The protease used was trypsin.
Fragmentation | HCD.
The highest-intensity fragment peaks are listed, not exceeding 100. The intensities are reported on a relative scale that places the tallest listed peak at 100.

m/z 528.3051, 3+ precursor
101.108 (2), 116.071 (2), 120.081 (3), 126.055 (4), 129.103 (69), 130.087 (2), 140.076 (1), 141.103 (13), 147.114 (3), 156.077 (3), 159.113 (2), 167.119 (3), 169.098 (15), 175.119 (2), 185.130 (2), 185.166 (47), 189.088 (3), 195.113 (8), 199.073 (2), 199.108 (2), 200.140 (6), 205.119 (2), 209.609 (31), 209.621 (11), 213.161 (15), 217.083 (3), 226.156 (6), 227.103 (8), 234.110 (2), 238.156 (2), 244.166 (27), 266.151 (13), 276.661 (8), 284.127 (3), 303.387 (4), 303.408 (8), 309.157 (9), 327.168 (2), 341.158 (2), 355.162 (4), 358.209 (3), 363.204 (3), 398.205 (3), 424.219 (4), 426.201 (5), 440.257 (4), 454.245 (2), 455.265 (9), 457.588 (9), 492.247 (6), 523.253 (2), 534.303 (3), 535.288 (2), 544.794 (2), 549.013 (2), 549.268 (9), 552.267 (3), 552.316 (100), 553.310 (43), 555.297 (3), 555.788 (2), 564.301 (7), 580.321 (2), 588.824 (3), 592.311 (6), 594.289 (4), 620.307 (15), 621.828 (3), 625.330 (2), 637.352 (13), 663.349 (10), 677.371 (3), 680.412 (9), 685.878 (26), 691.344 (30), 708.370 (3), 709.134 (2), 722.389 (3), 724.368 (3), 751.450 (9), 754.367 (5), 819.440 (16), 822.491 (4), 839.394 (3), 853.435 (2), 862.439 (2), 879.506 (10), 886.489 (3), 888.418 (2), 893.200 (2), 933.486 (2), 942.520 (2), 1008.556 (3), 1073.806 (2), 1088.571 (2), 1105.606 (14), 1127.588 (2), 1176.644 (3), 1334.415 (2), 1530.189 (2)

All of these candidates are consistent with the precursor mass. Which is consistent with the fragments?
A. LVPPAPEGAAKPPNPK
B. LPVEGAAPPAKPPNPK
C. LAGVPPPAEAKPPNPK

A, that is, LVPPAPEGAAKPPNPK.

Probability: 99%
Marked peaks: 552.32 = y5, 129.10 = y1-H2O, 185.17 = a2, 553.31 = y11^2, 244.17 = y2, 685.88 = y14^2, 213.16 = b2, 169.10 = internal-PA, 1105.61 = y11, 266.15 = internal-PPA, 637.35 = y13^2, 141.10 = internal-PA-CO, 879.51 = y9, 680.41 = y6, 549.27 = internal-PPAPEG, 455.27 = y4, 457.59 = y14^3, 309.16 = internal-PPN, 751.45 = y7, 227.10 = internal-PE, 195.11 = internal-PP, 276.66 = y5^2, 200.14 = internal-AK, 492.25 = internal-PPAPE, 226.16 = y2-H2O, 426.20 = internal-PEGAA, 822.49 = y8, 440.26 = y9^2, 355.16 = internal-APEG, 588.82 = y12^2, 358.21 = y3, 147.11 = y1, 677.37 = y14-NH3^2, 284.13 = internal-PEG, 167.12 = internal-PP-CO, 363.20 = internal-PPAP, 1176.64 = y12, 1008.56 = y10, 101.11 = imm K, 199.11 = internal-PE-CO, 523.25 = internal-PAPEGA, 130.09 = y1-NH3, 544.79 = y11-NH3^2, 1088.57 = y11-NH3, 535.29 = y5-NH3